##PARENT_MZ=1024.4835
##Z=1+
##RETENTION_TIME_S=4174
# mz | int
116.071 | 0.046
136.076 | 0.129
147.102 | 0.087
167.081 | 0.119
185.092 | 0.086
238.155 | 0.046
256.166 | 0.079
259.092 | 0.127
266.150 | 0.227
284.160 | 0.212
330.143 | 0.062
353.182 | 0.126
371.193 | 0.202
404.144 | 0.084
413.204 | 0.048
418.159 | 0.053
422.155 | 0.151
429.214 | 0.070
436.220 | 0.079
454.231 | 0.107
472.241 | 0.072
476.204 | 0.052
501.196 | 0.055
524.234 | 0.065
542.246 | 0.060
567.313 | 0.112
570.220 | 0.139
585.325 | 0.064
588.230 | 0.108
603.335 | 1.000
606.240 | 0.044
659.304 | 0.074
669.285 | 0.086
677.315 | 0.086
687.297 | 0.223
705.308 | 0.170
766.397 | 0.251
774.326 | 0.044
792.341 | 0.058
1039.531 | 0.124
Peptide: EEYPSVSTL
Certainty: confident, 99%
Other contenders: -
Cleavages seen: 5 of 8
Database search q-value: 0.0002
Neutral mass: 1023.476 Da
Residues whose order the peaks leave open: P4-S5, T8-L9
Labelled peaks:
ion	m/z
imm Y	136.076
int(PS-H2O)	167.081
int(PS)	185.092
b2	259.092
int(PSV-H2O)	266.150
int(PSV)	284.160
int(PSVS)	371.193
b3	422.155
int(PSVST)	472.241
b4-H2O	501.196
y6-H2O	585.325
b5-H2O	588.230
y6	603.335
b5	606.240
a6	677.315
b6-H2O	687.297
b6	705.308
y7	766.397
b7-H2O	774.326
b7	792.341

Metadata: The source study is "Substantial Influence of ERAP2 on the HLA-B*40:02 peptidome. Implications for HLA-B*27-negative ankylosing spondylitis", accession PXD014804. Sample species: Homo sapiens. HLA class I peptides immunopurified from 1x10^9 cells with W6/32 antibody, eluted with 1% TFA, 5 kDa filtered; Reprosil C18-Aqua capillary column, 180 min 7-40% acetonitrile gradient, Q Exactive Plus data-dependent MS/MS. The sample: strain: HMy2.C1R transfected with HLA-B*40:02; material: B lymphoblastoid cells; extract: HLA class I-bound peptides (W6/32 immunoaffinity, acid elution). No enzymatic digestion preceded the measurement of these peptides. Fragmentation by HCD.